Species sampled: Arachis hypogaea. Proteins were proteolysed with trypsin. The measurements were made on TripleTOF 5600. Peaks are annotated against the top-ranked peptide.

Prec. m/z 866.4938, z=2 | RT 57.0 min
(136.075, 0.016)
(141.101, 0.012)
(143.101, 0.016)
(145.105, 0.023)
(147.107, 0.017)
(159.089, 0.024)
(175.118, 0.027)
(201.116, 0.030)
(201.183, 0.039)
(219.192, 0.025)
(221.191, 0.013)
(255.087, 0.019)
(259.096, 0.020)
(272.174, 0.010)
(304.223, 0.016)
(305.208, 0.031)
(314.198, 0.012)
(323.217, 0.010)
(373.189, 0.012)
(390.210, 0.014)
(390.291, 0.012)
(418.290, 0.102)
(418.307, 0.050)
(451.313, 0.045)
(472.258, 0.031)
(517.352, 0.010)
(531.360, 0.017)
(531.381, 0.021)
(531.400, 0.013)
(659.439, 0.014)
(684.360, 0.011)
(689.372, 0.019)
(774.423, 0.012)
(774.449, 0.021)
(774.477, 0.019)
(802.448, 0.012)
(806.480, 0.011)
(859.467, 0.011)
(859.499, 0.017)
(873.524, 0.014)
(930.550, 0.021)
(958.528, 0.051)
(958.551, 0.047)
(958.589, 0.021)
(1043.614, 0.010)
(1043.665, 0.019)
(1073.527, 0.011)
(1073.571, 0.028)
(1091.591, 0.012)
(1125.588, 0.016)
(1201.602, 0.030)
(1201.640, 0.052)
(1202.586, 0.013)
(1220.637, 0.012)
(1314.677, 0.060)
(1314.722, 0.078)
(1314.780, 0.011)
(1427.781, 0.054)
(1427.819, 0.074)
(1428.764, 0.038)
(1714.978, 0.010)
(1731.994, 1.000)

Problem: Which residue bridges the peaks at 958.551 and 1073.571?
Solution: Observed difference: 115.020. Matching residue: aspartate (D). Residue mass: 115.027.

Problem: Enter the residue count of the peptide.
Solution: It has 12 residues.

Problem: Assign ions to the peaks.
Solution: [(175.118, "y1"), (390.210, "y3"), (689.372, "y5"), (802.448, "y6"), (859.467, "y7"), (958.551, "y8"), (1073.571, "y9"), (1201.640, "y10"), (1314.722, "y11"), (418.290, "b1"), (531.381, "b2"), (659.439, "b3"), (774.477, "b4"), (873.524, "b5"), (930.550, "b6"), (373.189, "y3-NH3"), (1731.994, "p"), (159.089, "immonium W")]

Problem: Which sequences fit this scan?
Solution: (+304.21)-LLQDVGLWISQR
Conf.: 99%